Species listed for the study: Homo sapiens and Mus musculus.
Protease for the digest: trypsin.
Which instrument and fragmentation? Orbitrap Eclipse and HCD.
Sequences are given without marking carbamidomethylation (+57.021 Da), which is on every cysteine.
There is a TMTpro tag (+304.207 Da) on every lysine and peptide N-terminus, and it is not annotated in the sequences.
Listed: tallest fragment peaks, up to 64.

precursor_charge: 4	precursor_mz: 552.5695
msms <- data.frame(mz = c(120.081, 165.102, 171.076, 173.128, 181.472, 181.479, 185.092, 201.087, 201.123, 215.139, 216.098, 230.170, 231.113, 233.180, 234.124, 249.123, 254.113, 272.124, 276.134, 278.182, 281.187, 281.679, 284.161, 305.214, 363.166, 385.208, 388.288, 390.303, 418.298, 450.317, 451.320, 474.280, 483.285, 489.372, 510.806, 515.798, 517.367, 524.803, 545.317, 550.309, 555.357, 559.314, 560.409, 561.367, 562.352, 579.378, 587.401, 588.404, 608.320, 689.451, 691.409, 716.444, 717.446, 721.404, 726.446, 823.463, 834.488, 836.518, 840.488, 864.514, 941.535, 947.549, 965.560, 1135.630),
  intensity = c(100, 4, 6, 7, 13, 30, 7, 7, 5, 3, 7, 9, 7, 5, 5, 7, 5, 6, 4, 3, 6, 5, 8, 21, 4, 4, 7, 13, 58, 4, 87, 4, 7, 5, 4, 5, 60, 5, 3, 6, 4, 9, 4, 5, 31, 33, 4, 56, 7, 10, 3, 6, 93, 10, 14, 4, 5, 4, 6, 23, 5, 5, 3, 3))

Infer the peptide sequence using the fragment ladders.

The precursor sits at m/z 552.5695 with charge 4+, so the neutral mass is 2206.249 Da.

y ions, from the C-terminus, starting at water plus a proton (19.018):
y1 451.320: +432.302 = K(+304.21)
y2 579.378: +128.058 = Q
y3 726.446: +147.068 = F
y4 840.488: +114.042 = N
y5 941.535: +101.047 = T
Delta mass, final y ion to intact peptide (MH+): 1265.72 = an unresolved gap

b series, N-terminal end first, starting from the mass of a proton (1.007):
b1 418.298: +417.291 = L/I with the terminal +304.21
b2 517.367: +99.069 = V
b3 588.404: +71.037 = A
b4 717.446: +129.042 = E
b5 864.514: +147.068 = F
b6 965.560: +101.046 = T

The complement of y 941.535 lies 301.17 from b 965.560: an unresolved gap

Putting the steps together: LVAEFT[301.17 Da]TNFQK. This is not a full sequence. I and L are not distinguished.

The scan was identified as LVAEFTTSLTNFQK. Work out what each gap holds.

301.17 Da is TSL, whose residues add up to 301.164.
Peptide mass: 2206.249 Da (calculated).

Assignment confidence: 0.99
Fragment matches: 120.081 immonium F, 173.128 internal-SL-28, 201.087 internal-AE, 201.123 internal-SL, 215.139 internal-LT, 216.098 internal-TN, 231.113 internal-FT-18, 249.123 internal-FT, 276.134 internal-FQ, 281.679 y2-17(2+), 305.214 whole tag, 363.166 internal-TNF, 390.303 a1, 418.298 b1, 451.320 y1, 489.372 a2, 517.367 b2, 560.409 a3, 561.367 y2-18, 562.352 y2-17, 579.378 y2, 588.404 b3, 689.451 a4, 717.446 b4, 726.446 y3, 823.463 y4-17, 836.518 a5, 840.488 y4, 864.514 b5, 941.535 y5, 947.549 b6-18, 965.560 b6, 1135.630 b8-18